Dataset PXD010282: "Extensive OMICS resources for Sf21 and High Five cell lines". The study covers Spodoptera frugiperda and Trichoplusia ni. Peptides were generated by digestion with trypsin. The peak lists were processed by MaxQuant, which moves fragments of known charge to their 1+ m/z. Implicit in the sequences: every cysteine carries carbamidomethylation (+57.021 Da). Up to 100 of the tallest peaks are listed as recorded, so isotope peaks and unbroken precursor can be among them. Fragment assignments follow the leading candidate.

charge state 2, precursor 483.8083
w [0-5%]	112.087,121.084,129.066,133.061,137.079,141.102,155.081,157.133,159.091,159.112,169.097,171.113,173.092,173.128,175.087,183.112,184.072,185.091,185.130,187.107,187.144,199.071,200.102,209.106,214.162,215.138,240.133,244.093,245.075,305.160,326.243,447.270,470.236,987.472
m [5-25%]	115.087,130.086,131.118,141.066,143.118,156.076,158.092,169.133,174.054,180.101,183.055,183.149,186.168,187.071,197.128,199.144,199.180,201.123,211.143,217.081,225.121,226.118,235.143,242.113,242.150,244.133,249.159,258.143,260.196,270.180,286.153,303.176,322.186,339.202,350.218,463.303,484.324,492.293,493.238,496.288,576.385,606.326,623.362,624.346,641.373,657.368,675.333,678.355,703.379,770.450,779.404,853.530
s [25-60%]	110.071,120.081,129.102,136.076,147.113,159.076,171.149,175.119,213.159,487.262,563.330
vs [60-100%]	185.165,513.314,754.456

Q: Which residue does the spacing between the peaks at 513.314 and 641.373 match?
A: The distance between the peaks is 128.059, which fits the residue mass of glutamine (Q), 128.059.

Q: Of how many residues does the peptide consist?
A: Number of residues: 8.

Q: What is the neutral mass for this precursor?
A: It comes to 965.602 Da, via (m/z − 1.00728) × 2.

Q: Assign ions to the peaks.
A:
| m/z | ion |
|---|---|
| 175.119 | y1 |
| 303.176 | y2 |
| 513.314 | y4 |
| 641.373 | y5 |
| 754.456 | y6 |
| 853.530 | y7 |
| 213.159 | b2 |
| 326.243 | b3 |
| 158.092 | y1-NH3 |
| 286.153 | y2-NH3 |
| 496.288 | y4-NH3 |
| 624.346 | y5-NH3 |
| 185.165 | a2 |
| 339.202 | internal LQP |
| 112.087 | imm(R-NH3) |
| 186.168 | a2 13C |
| 214.162 | b2 13C |

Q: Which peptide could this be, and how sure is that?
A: LVLQPLQR
Est. probability: 0.99

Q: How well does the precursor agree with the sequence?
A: m/z calculated: 483.8084. Resulting error: -0.2 ppm.

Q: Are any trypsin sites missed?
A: None.